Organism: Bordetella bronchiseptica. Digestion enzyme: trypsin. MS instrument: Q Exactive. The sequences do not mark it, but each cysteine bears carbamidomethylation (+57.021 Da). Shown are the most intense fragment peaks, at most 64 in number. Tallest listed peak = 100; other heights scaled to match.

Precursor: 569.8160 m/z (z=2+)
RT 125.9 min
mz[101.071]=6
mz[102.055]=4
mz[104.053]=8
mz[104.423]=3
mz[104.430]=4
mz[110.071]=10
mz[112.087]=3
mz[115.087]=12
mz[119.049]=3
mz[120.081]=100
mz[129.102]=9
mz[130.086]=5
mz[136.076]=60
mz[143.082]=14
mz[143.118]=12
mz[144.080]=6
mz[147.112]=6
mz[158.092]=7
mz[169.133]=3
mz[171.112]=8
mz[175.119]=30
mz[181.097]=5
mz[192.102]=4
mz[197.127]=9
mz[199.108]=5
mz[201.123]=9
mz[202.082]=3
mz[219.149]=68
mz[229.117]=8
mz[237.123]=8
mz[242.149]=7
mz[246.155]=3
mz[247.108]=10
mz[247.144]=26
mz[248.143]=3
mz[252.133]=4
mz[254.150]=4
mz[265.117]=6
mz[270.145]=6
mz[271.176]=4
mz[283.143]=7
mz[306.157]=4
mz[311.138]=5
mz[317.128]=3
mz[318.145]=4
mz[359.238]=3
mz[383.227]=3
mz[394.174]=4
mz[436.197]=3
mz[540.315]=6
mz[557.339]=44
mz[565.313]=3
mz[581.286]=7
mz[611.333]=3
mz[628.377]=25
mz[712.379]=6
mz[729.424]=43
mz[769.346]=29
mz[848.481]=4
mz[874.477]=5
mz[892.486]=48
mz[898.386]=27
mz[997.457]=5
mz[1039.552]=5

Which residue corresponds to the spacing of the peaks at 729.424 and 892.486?
A gap of 163.062 fits tyrosine (Y), residue mass 163.063.

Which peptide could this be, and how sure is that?
  VFYTAPTAIR [very high]

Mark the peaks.
112.087 imm(R-NH3)
120.081 imm(F)
136.076 imm(Y)
158.092 y1-NH3
171.112 int(PT-CO)
175.119 y1
181.097 int(PT-H2O)
199.108 int(PT)
219.149 a2
237.123 int(YT-CO)
247.108 int(YT-H2O)
247.144 b2
252.133 int(TAP-H2O)
265.117 int(YT)
270.145 int(TAP)
271.176 y2-NH3
283.143 int(FY-CO)
311.138 int(FY)
359.238 y3
383.227 int(PTAI)
540.315 y5-NH3
557.339 y5
628.377 y6
729.424 y7
874.477 y8-H2O
892.486 y8
1039.552 y9

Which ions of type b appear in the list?
b2.